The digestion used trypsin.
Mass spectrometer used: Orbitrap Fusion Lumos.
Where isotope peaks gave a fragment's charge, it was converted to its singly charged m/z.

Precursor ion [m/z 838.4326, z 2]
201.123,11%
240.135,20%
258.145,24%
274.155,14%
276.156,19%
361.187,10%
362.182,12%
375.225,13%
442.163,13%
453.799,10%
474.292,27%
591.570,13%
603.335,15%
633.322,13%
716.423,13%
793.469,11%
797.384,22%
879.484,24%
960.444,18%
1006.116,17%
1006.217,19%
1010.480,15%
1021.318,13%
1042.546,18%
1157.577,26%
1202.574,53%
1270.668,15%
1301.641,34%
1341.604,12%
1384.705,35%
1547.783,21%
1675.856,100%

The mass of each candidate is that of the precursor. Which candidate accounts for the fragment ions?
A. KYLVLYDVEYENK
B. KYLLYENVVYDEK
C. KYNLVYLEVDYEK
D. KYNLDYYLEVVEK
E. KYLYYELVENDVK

Candidate D, KYNLDYYLEVVEK.

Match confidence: very strong
Assigned peaks: 276.16 y2, 375.23 y3, 474.29 y4, 603.34 y5, 716.42 y6, 879.48 y7, 1042.55 y8, 1157.58 y9, 1270.67 y10, 1384.71 y11, 1547.78 y12, 797.38 b6, 960.44 b7, 1202.57 b9, 1301.64 b10, 258.15 y2-H2O, 274.16 b2-H2O, 1675.86 prec, 442.16 int(DYY)